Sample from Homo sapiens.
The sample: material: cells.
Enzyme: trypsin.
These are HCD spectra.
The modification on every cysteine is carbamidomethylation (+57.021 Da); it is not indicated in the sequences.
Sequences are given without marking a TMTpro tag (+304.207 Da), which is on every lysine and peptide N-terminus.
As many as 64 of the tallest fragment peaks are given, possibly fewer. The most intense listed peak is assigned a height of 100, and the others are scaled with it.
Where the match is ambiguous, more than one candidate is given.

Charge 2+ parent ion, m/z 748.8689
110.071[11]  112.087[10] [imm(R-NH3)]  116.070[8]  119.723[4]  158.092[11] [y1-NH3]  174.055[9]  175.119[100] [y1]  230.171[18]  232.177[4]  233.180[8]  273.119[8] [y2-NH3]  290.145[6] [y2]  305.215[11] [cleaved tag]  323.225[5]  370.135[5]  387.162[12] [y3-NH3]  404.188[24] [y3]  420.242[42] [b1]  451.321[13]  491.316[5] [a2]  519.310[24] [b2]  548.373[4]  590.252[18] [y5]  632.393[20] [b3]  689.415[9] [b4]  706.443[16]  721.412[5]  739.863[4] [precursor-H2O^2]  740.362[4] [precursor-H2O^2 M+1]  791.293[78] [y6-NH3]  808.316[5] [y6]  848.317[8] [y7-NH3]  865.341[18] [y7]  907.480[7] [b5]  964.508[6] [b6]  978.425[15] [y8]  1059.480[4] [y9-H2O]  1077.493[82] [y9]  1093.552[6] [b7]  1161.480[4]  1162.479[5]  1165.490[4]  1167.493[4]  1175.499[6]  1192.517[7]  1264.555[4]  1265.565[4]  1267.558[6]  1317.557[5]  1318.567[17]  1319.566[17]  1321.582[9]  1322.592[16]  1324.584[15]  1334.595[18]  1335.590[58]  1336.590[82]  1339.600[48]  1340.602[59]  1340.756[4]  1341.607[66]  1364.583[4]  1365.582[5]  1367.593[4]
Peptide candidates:
1) DVLGW(diox)GENDR | 90%
Calculated monoisotopic mass: 1495.7228 Da; Cleavages seen: 9 of 9; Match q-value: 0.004; Source protein: Serine/threonine-protein phosphatase PP1-gamma catalytic subunit (PPP1CC, P36873); Organism: Homo sapiens; Precursor neutral mass: 1495.723 Da; Order not shown by the fragments: none